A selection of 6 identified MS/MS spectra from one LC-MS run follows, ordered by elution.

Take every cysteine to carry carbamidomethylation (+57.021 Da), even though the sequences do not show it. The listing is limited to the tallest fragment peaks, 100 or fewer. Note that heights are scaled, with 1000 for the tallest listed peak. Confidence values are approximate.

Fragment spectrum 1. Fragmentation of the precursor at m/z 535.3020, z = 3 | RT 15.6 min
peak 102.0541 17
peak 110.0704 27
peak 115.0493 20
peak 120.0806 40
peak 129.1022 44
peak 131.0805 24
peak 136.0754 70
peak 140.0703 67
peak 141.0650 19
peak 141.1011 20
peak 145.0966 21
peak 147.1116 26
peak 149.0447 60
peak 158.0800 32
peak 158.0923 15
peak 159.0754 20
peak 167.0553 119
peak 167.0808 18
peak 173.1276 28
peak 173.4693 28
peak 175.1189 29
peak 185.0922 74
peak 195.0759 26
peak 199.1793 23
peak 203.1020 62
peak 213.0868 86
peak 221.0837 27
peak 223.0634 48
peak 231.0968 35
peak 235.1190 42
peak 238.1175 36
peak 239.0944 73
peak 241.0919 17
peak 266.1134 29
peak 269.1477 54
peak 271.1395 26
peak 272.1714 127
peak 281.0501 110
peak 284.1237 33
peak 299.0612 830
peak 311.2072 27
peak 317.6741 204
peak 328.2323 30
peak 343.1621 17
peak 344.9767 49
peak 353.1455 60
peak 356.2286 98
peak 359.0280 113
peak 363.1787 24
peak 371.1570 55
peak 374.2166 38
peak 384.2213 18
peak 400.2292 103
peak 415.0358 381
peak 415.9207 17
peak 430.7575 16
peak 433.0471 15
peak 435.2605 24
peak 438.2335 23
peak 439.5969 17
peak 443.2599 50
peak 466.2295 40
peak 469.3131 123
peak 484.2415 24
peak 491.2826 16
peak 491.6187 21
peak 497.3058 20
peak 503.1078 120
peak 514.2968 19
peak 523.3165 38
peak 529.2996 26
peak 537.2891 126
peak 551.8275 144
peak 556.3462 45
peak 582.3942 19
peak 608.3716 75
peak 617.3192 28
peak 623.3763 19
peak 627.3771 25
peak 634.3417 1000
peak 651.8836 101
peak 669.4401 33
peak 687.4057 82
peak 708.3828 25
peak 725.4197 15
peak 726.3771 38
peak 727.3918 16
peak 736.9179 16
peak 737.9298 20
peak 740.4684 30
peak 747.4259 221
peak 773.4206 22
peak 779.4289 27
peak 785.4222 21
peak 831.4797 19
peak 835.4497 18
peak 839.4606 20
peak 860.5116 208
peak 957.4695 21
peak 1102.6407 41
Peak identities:
102.05 a1
110.07 imm(H)
131.08 AS-28 internal
141.07 AS-18 internal
158.09 y1-17
159.08 AS internal
175.12 y1
203.10 a2
213.09 b2-18
231.10 b2
235.12 PH internal
269.15 y4^2+
272.17 y2
284.12 b3-18
317.67 y5^2+
328.23 LK[+114.0429]-28 internal
356.23 LK[+114.0429] internal
363.18 PHQ internal
371.16 b4-18
374.22 y6^2+
400.23 y3
430.76 y7^2+
443.26 SLK[+114.0429] internal
469.31 LK[+114.0429]L internal
484.24 b5-18
514.30 ASLK[+114.0429] internal
529.30 precursor-18^3+
537.29 y4
551.83 y8^2+
556.35 SLK[+114.0429]L internal
582.39 LK[+114.0429]LL internal
608.37 y9^2+
617.32 y5-17
634.34 y5
651.88 y10^2+
687.41 y11^2+
726.38 b6-18
737.93 y12^2+
747.43 y6
839.46 b7-18
860.51 y7
1102.64 y8
Best match: ETASLK[+114.0429]LLPHQPR
Confidence: very strong, 99%
Not ruled out: none
Modifications: a diglycine remnant of ubiquitin on K6
Calculated mass: 1602.8842 Da
Explained intensity: 52%
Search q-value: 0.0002
Taxon: Mus musculus
Order not shown by the fragments: none

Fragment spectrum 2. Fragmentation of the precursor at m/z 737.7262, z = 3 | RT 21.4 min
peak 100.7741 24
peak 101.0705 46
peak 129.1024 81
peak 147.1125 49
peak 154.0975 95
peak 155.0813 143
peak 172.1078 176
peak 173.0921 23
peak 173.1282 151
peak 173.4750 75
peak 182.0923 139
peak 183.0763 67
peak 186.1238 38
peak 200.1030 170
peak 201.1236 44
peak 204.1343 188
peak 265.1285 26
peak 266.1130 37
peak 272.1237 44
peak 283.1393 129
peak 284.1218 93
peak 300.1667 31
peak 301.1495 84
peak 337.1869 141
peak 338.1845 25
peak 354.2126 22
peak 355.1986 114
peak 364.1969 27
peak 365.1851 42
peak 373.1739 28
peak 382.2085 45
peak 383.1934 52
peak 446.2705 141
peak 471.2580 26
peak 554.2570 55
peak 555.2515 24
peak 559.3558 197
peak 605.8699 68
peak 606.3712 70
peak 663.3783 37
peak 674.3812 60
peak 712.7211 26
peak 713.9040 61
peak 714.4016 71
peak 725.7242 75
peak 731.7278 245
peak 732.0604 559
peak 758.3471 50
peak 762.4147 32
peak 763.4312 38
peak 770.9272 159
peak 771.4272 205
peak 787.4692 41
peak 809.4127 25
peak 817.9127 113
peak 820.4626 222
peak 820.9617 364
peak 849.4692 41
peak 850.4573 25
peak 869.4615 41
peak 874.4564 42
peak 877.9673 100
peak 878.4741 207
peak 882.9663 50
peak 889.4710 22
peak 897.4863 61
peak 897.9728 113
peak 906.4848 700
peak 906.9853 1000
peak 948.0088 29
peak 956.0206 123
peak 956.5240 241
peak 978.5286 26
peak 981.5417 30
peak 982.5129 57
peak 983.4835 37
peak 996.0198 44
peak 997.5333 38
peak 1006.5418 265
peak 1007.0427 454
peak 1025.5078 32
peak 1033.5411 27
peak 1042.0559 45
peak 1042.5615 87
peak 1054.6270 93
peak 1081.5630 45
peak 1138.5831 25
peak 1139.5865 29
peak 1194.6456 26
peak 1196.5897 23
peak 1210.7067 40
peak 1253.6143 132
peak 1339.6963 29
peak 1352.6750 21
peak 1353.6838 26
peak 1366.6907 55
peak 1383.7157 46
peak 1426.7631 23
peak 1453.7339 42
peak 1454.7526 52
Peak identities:
101.07 a1
129.10 y1-18
147.11 y1
155.08 PG internal
172.11 a2
173.09 AT internal
173.13 TV-28 internal
182.09 b2-18
183.08 b2-17
186.12 y2-18
200.10 b2
201.12 TV internal
204.13 y2
272.12 VGD internal
283.14 b3-18
284.12 b3-17
300.17 K[+114.0429]G internal
301.15 b3
373.17 TVGD internal
382.21 b4-18
383.19 b4-17
446.27 y3
471.26 DLK[+114.0429] internal
554.26 b6-18
559.36 y4
605.87 y10^2+
606.37 y10^2+ isotope
663.38 y11^2+
674.38 y5
713.90 y12^2+
714.40 y12^2+ isotope
731.73 precursor-18^3+
732.06 precursor-17^3+
762.41 y13-17^2+
770.93 y13^2+
771.43 y13^2+ isotope
787.47 y6
817.91 b16-18^2+
820.46 y14^2+
820.96 y14^2+ isotope
869.46 y15-17^2+
874.46 b17-18^2+
877.97 y15^2+
878.47 y15^2+ isotope
897.49 y16-18^2+
897.97 y16-17^2+
906.48 y16^2+
906.99 y16^2+ isotope
956.02 y17^2+
956.52 y17^2+ isotope
996.02 b18-17^2+
997.53 y18-18^2+
1006.54 y18^2+
1007.04 y18^2+ isotope
1033.54 y19-17^2+
1042.06 y19^2+
1042.56 y19^2+ isotope
1054.63 y9
1210.71 y10
Best match: QATVGDVNTDRPGLLDLK[+114.0429]GK
Confidence: very strong, 99%
Not ruled out: none
Modifications: a diglycine remnant of ubiquitin on K18
Calculated mass: 2210.1655 Da
Explained intensity: 82%
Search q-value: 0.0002
Taxon: Mus musculus
Order not shown by the fragments: P12-L14

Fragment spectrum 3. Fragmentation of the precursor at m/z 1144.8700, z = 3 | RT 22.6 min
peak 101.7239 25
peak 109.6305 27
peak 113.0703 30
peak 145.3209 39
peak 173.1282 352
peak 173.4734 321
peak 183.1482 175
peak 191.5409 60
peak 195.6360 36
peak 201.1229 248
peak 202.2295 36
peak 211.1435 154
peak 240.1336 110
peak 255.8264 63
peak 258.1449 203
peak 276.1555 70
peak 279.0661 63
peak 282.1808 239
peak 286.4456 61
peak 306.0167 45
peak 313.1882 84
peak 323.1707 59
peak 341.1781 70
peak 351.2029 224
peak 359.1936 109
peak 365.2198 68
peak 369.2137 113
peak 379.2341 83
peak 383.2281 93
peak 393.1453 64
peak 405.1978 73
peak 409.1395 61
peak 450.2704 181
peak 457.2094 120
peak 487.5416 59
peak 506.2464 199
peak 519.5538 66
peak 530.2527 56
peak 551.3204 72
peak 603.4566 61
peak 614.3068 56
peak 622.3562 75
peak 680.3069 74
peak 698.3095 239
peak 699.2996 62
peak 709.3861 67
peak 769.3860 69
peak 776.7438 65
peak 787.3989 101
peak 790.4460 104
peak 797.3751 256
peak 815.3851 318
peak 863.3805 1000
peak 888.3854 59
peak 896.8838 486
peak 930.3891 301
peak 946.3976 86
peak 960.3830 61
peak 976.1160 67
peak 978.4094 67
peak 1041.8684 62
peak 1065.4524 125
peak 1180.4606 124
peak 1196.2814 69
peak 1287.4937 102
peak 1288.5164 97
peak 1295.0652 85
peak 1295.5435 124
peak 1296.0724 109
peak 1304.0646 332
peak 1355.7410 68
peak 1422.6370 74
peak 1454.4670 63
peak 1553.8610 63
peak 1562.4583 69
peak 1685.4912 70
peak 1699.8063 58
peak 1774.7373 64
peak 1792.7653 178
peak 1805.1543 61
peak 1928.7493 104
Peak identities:
173.13 a2
183.15 PI-28 internal
201.12 b2
211.14 PI internal
240.13 b3-18
258.14 b3
276.16 y2
282.18 PIA internal
341.18 b4-18
359.19 b4
369.21 GTPI internal
383.23 TPIA internal
405.20 y3
506.25 y4
551.32 b6-18
622.36 b7-18
709.39 b8-18
863.38 y7
896.88 y15^2+
960.38 y8-18
978.41 y8
1065.45 y9
1180.46 y10
1295.07 y24-18^2+
1295.54 y24-17^2+
1304.06 y24^2+
1774.74 y15-18
1792.77 y15
Best match: TVGTPIASVPGSTNTGTVPGSEK[+114.0429]DSDPMETEEK
Confidence: strong, 90%
Not ruled out: none
Modifications: a diglycine remnant of ubiquitin on K23
Calculated mass: 3431.5886 Da
Explained intensity: 51%
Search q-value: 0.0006
Taxon: Mus musculus
Order not shown by the fragments: T1-V2, P5-V9, P10-V18, P19-K23, P27-E29, E32-K33

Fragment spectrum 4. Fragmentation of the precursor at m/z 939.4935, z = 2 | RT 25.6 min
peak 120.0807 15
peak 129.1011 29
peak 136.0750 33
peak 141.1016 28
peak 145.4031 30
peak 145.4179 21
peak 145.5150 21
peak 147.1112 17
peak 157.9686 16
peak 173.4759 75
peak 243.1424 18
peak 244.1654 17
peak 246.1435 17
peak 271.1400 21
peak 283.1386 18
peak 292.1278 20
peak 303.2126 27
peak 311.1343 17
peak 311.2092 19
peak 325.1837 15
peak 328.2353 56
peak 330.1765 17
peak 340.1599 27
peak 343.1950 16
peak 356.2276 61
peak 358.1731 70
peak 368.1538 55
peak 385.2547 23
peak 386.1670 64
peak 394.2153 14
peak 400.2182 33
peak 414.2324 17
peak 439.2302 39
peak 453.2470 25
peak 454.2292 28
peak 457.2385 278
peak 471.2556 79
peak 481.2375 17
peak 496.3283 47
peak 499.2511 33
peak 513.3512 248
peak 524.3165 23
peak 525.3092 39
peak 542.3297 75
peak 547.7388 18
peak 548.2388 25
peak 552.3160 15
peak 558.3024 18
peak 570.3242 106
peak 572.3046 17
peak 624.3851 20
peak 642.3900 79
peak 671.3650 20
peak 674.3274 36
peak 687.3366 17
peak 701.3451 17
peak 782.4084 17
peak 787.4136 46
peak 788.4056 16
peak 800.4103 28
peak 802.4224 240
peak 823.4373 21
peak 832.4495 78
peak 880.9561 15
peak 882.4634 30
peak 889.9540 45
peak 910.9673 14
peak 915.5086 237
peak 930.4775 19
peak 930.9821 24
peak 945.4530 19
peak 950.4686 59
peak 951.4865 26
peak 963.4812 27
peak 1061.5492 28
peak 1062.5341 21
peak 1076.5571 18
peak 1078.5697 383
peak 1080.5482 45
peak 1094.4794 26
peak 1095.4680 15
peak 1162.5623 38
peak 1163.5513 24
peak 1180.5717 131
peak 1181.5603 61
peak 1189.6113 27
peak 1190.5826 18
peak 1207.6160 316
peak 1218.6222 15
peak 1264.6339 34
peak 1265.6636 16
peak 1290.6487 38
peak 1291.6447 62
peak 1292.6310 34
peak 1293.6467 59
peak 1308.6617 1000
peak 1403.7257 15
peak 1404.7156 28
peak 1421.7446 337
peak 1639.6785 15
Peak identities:
129.10 y1-18
136.08 imm(Y)
147.11 y1
303.21 y2
328.24 K[+114.0429]I-28 internal
330.18 DK[+114.0429]-28 internal
356.23 K[+114.0429]I internal
358.17 DK[+114.0429] internal
439.23 b3-18
457.24 b3
471.26 DK[+114.0429]I internal
496.33 y4-17
513.35 y4
542.33 a4
552.32 b4-18
570.32 b4
572.30 DK[+114.0429]IT internal
624.39 y5-18
642.39 y5
671.37 b5
674.33 b10-18^2+
782.41 b6-18
800.41 b6
802.42 y6
823.44 y12-18^2+
832.45 y12^2+
880.96 y13-18^2+
889.95 y13^2+
915.51 y7
930.48 precursor-18^2+
930.98 precursor-17^2+
945.45 b7-18
963.48 b7
1061.55 y8-17
1076.56 b8
1078.57 y8
1189.61 y9-18
1190.58 y9-17
1207.62 y9
1290.65 y10-18
1291.64 y10-17
1308.66 y10
1403.73 y11-18
1404.72 y11-17
1421.74 y11
Best match: VDK[+114.0429]ITEYLCEPLRK
Confidence: very strong, 99%
Not ruled out: none
Modifications: a diglycine remnant of ubiquitin on K3
Calculated mass: 1876.9717 Da
Explained intensity: 73%
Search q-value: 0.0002
Order not shown by the fragments: P11-L12

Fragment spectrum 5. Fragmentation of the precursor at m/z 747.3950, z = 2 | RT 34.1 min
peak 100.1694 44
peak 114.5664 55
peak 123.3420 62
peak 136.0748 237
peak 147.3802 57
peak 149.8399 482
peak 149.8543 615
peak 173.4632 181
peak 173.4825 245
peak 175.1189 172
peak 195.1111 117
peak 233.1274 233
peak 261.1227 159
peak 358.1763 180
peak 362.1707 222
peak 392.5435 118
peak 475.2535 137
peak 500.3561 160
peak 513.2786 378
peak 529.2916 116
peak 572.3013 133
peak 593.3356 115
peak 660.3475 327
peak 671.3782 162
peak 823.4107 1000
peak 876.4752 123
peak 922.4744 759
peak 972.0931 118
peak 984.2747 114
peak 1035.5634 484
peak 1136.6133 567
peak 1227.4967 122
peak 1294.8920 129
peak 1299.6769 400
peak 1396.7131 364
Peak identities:
136.07 imm(Y)
175.12 y1
195.11 b2
233.13 PY-28 internal
261.12 PY internal
358.18 b3
362.17 PYT internal
475.25 PYTI internal
513.28 y5
572.30 b5
660.35 y6
671.38 b6
823.41 y7
922.47 y8
1035.56 y9
1136.61 y10
1299.68 y11
1396.71 y12
Best match: PPYTIVYFPSPGR
Confidence: very strong, 99%
Not ruled out: none
Modifications: none
Calculated mass: 1492.7715 Da
Explained intensity: 68%
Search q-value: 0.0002
Taxon: Mus musculus
Order not shown by the fragments: P9-G12

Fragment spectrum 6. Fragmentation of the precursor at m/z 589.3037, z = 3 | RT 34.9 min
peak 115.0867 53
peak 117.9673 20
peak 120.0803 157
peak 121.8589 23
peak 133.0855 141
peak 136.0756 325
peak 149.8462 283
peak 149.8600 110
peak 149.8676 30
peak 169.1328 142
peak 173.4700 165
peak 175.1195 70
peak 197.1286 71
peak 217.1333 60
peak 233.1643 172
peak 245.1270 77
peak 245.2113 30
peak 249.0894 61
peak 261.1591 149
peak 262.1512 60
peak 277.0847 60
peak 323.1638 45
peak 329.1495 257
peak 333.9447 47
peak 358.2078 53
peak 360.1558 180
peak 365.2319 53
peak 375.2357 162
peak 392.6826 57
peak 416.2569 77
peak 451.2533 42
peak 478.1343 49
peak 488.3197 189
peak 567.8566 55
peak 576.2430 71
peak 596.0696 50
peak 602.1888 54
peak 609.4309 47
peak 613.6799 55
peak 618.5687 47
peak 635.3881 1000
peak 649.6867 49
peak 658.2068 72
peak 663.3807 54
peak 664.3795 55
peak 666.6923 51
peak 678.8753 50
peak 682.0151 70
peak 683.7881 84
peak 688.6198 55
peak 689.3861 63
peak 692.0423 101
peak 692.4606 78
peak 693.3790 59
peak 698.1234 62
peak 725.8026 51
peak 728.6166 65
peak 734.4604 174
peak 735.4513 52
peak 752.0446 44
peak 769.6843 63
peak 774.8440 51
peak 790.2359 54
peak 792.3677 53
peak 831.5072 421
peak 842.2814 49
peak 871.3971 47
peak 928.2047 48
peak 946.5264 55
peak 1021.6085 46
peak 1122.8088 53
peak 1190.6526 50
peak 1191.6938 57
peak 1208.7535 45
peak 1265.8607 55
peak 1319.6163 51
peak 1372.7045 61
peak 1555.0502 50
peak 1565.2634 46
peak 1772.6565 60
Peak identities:
120.08 imm(F)
175.12 y1
245.13 y2-17
249.09 a2
262.15 y2
277.08 b2
358.21 y3-17
360.16 PFD internal
375.24 y3
416.26 y7^2+
488.32 y4
576.24 b4
635.39 y5
734.46 y6
831.51 y7
871.40 b7-64
946.53 y8
1190.65 y10
Best match: M[+15.9949]EGK[+114.0429]PFDPVFILSR
Confidence: very strong, 99%
Not ruled out: none
Modifications: oxidation on M1 and a diglycine remnant of ubiquitin on K4
Calculated mass: 1764.8869 Da
Explained intensity: 39%
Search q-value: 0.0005
Taxon: Mus musculus
Order not shown by the fragments: M1-E2, G3-K4, P5-F6

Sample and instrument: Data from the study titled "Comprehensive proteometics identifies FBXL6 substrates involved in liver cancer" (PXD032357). Taxon: Mus musculus. Tissue ground in liquid nitrogen, lysed in 8 M urea with protease inhibitors and sonicated; proteins digested and ubiquitinated peptides enriched for label-free quantitative ubiquitomics on an Orbitrap Fusion. Sample conditions: material: liver tissue; health: hepatocellular carcinoma. The peptides come from proteins digested with trypsin. Acquisition details: instrument Orbitrap Fusion, fragmentation HCD.